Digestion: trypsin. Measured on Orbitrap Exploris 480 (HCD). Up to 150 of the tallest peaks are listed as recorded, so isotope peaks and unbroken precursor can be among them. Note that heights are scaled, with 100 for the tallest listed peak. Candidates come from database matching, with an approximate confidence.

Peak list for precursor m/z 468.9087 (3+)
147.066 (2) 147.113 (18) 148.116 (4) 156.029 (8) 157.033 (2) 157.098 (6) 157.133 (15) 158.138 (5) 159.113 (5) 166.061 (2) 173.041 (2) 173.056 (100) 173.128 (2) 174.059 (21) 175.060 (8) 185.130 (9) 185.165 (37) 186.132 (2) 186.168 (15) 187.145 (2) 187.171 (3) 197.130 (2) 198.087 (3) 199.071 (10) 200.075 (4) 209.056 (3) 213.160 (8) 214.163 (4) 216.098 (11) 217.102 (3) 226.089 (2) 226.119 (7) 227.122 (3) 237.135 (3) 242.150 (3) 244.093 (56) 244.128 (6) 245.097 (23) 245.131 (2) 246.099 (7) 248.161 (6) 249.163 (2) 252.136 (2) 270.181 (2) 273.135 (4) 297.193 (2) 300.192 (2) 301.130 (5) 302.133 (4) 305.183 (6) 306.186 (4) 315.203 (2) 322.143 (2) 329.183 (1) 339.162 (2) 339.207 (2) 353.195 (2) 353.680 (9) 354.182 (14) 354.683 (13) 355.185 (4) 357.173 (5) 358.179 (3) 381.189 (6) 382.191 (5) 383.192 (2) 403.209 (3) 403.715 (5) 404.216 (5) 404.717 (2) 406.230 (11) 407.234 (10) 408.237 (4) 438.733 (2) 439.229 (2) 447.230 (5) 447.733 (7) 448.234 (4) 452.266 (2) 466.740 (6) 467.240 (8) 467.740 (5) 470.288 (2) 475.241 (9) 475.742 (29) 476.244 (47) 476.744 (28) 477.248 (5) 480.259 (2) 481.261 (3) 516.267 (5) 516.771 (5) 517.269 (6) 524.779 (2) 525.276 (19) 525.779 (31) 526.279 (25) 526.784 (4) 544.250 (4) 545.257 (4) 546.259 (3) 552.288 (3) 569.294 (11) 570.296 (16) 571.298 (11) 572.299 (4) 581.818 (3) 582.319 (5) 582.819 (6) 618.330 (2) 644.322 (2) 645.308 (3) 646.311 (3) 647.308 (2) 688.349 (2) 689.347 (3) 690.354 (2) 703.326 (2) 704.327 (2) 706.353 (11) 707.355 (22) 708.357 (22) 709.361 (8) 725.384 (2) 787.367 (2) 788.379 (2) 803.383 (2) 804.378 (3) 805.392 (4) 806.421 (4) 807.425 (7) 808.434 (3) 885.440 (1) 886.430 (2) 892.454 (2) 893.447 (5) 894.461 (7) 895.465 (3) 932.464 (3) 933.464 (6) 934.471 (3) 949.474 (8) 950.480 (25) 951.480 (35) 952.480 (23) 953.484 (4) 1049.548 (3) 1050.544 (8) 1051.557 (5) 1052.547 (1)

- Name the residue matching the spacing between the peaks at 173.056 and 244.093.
  The observed gap, 71.037, agrees with the residue mass of alanine (A), 71.037.

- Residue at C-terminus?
  Lysine, K.

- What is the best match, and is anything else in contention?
    DGALVGSVHYTGTK (99%)

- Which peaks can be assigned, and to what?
  147.113: y1; 148.116: y1 isotope; 173.056: b2; 174.059: b2 isotope; 216.098: a3; 217.102: a3 isotope; 226.119: internal VGS-H2O; 242.150: internal GAL; 244.093: b3; 244.128: internal VGS; 245.097: b3 isotope; 246.099: b3 2nd isotope; 248.161: y2; 249.163: y2 isotope; 270.181: internal LVG; 305.183: y3; 322.143: internal YTG; 353.680: y6²⁺; 381.189: internal GSVH; 406.230: y4; 475.241: y9²⁺; 516.267: y10-NH3²⁺; 516.771: y10-NH3²⁺ isotope; 517.269: y10-NH3²⁺ 2nd isotope; 524.779: y10²⁺; 569.294: y5; 688.349: y6-H2O; 706.353: y6; 892.454: y8; 949.474: y9

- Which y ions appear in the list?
  y1, y2, y3, y4, y5, y6, y8, y9 and y10.

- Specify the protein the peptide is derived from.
  Secretory-abundant heat soluble protein 2 (SAHS2, J7MAN2, Ramazzottius varieornatus), residues 123 to 136.